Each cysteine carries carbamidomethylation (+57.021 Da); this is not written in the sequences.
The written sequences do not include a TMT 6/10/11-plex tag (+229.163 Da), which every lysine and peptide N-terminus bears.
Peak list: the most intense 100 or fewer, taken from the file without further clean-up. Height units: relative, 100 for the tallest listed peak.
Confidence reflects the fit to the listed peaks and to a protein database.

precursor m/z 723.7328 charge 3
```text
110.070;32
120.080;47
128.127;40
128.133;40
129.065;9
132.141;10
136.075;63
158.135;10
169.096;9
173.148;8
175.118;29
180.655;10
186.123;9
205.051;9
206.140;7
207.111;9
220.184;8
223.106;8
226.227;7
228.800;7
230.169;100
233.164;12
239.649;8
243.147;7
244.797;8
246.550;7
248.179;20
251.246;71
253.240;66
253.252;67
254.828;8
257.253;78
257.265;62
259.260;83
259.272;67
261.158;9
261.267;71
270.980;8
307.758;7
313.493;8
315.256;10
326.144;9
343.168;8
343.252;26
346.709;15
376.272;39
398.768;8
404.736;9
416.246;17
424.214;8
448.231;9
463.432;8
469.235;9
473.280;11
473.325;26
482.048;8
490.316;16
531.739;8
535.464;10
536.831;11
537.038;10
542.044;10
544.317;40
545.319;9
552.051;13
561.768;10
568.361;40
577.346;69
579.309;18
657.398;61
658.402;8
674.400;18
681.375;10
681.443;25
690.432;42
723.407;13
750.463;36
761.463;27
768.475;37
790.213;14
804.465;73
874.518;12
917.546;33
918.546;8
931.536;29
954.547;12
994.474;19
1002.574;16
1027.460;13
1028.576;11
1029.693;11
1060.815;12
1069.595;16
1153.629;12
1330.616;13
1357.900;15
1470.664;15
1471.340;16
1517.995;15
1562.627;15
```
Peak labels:
376.272: y1
490.316: y2
577.346: y3
690.432: y4
761.463: y5
343.252: b1
568.361: b3
681.443: b4
768.475: b5
931.536: b6
1002.574: b7
750.463: b5-H2O
315.256: a1
136.075: immonium Y
230.169: intact tag
128.127: reporter ion
128.133: reporter ion
Sequence: IPQISYASTSMALSNK
ID confidence: very high
Competing matches: nothing close
Mods: only the fixed ones; Molecular formula: C90[13C]8H163N21[15N]2O29S; Calculated mass: 2168.1917 Da; Precursor mass error: -7.0 ppm; Explained intensity: 29%; Bond coverage: 11 of 15; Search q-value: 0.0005; Protein: Receptor ligand binding region domain-containing protein (MGAL_10B090622, A0A8B6HC44); Position in protein: 1609-1624; Observed mass: 2168.177 Da; Order not shown by the fragments: P2-Q3, S8-M11

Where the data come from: Origin (species): Mytilus galloprovincialis. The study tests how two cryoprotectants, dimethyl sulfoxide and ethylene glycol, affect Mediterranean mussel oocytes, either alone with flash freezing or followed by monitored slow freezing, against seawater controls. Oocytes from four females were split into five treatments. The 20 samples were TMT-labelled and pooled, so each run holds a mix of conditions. Sample conditions: material: oocytes; multiplexed conditions: seawater control, DMSO 1.5 M, ethylene glycol 1.5 M, each cryoprotectant with flash freezing or monitored slow freezing; fraction: 7. Enzyme: trypsin. Instrument used: LTQ Orbitrap Elite.